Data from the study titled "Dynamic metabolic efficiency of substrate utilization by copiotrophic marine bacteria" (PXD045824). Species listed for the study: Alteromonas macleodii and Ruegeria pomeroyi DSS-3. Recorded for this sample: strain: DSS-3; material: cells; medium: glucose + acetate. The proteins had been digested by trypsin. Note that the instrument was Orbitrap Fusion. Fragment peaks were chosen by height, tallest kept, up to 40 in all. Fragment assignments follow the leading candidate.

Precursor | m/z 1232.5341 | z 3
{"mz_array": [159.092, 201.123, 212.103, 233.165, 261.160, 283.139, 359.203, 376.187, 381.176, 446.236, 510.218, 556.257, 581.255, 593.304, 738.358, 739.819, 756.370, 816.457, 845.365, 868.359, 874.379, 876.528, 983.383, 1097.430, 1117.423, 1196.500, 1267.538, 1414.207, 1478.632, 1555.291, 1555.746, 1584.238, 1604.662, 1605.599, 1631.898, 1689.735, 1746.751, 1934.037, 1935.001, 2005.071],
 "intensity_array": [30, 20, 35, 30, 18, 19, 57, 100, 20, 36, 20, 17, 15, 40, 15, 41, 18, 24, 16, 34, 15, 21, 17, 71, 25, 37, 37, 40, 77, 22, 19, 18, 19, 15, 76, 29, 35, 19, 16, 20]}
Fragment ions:
| m/z | ion |
|---|---|
| 359.203 | y3 +PSR |
| 446.236 | y4 +S |
| 593.304 | y5 +F |
| 868.359 | y7 +C(cam)D |
| 983.383 | y8 +D |
| 1097.430 | y9 +N |
| 1196.500 | y10 +V |
| 1267.538 | y11 +A |
| 1478.632 | y13 +PN |
| 739.819 | y13++ |
| 1689.735 | y15 +PN |
| 845.365 | y15++ |
| 1746.751 | y16 +G |
| 261.160 | b2 +FI |
| 376.187 | b3 +D |
| 233.165 | a2 |
| 212.103 | int. PN |
| 283.139 | int. PNA |
| 381.176 | int. PPGE |
| 510.218 | int. PPGEE |
| 581.255 | int. PPGEEA |
| 159.092 | immonium W |
Sequence: FIDLPPGEEAC(cam)FNDASWGPNPNAVNDC(cam)DFSPSR (highly likely, 90%)
Modifications: carbamidomethylation on C11 and carbamidomethylation on C27
Monoisotopic mass: 3694.5729 Da
Explained intensity: 66%
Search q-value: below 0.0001
Source protein: Glycine betaine/proline ABC transporter, periplasmic substrate-binding protein (SPO1131, Q5LUC3)
Measured neutral mass: 3694.580 Da
Residues whose order the peaks leave open: F1-I2, L4-W17, P19-N20, P21-N22, C27-D28, P31-R33
Probably mixed in: VTIGC(cam)GPAIYDADASTVASSQPSELETVKNNFLIK, charge 3, m/z 1232.62; its peaks: b2 201.123, b8 756.370, y7 876.528, y14 1631.898, y18 2005.071